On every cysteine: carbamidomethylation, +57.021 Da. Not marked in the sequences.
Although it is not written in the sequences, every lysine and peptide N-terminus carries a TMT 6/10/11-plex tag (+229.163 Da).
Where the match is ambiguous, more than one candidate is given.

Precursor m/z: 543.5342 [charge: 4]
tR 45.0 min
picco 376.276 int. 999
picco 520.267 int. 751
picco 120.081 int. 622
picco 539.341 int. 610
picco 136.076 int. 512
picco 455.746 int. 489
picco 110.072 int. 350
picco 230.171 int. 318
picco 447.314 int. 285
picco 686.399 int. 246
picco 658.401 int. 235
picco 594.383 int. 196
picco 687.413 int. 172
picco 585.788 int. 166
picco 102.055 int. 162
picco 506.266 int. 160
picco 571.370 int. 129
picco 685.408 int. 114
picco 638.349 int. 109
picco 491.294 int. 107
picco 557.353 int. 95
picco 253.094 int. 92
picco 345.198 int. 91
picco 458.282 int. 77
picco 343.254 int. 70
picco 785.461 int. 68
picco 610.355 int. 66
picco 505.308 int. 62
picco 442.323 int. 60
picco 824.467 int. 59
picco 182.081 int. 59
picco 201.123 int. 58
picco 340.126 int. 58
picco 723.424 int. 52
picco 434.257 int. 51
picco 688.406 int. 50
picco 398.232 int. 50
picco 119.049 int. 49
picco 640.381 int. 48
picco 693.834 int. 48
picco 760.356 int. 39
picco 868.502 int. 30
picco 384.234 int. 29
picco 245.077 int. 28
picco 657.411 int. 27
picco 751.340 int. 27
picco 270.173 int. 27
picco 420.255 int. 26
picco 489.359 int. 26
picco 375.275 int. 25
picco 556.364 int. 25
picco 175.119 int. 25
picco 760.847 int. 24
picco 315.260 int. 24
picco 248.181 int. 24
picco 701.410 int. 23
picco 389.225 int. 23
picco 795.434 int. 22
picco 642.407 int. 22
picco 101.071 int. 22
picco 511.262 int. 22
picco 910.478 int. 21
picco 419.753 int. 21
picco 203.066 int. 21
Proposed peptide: DLISHDEMFSDIYK, 99%
Modified residues: only the fixed ones
Molecular formula: C92[13C]8H153N19[15N]2O30S
Share of listed intensity explained: 71%
Bond coverage: 12 of 13
Neutral mass: 2170.108 Da
Order not fixed by the main ion series: F9-S10
Matched peaks: 376.28 y1; 539.34 y2; 270.17 y2²⁺; 384.23 y4²⁺; 345.20 b1; 458.28 b2; 571.37 b3; 658.40 b4; 398.23 b5²⁺; 910.48 b6; 455.75 b6²⁺; 520.27 b7²⁺; 585.79 b8²⁺; 760.36 b11²⁺; 640.38 b4-H2O; 389.23 b5-H2O²⁺; 511.26 b7-H2O²⁺; 693.83 b10-H2O²⁺; 751.34 b11-H2O²⁺; 201.12 internal IS; 203.07 internal SD; 245.08 internal DE; 253.09 internal HD; 340.13 internal SHD; 102.06 immonium E; 110.07 immonium H; 120.08 immonium F; 136.08 immonium Y; 230.17 intact tag

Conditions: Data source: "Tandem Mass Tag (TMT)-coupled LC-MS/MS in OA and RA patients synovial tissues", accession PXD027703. This sample is of Homo sapiens origin. Conditions of this sample: run type: fraction series; material: synovial tissue; mixed groups: rheumatoid arthritis pools and osteoarthritis pools; extract: high pH reversed-phase peptide fraction. Proteins were digested with trypsin. Mass spectrometer Q Exactive, fragmentation HCD.